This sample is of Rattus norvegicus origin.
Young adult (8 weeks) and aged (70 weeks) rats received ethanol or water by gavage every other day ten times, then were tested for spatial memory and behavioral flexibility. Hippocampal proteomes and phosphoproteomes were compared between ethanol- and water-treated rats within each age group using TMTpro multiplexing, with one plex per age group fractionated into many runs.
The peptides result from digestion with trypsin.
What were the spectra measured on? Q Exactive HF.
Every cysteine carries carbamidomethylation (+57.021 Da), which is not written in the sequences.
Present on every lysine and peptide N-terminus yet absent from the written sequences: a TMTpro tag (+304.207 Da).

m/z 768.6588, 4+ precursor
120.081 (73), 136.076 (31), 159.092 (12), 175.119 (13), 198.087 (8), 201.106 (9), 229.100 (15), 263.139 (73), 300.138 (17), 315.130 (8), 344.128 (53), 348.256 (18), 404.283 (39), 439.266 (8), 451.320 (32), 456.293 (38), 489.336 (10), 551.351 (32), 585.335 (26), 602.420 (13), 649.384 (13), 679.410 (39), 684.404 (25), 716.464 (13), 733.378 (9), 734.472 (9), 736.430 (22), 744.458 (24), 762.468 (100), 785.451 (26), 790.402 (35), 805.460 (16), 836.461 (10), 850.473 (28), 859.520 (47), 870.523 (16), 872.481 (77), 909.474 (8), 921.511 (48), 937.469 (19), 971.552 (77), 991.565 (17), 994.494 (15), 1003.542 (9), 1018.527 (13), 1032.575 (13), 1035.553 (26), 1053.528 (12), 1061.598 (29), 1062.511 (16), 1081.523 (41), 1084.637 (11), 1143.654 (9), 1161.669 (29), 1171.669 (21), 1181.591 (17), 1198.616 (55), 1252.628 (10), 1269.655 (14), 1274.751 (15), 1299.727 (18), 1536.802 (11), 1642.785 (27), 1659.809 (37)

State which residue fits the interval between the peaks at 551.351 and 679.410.
The observed gap, 128.059, agrees with the residue mass of glutamine (Q), 128.059.

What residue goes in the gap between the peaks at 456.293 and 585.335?
A gap of 129.042 fits glutamate (E), residue mass 129.043.

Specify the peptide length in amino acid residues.
Length: 25 residues.

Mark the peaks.
175.12: y1, 456.29: y4, 585.34: y5, 684.40: y6, 785.45: y7, 872.48: y8, 971.55: y9, 1084.64: y10, 1171.67: y11, 1299.73: y12, 404.28: b1, 551.35: b2, 679.41: b3, 736.43: b4, 850.47: b5, 921.51: b6, 1035.55: b7, 1198.62: b8, 1269.66: b9, 1659.81: b12, 439.27: y4-17, 1018.53: b7-17, 1181.59: b8-17, 1252.63: b9-17, 1642.79: b12-17, 315.13: internal AEN, 120.08: imm F, 136.08: imm Y

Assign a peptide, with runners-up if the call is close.
1) VFQGNANYAENFIQSIVSTVEPALR, 99%

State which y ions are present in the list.
y1, y4, y5, y6, y7, y8, y9, y10, y11 and y12.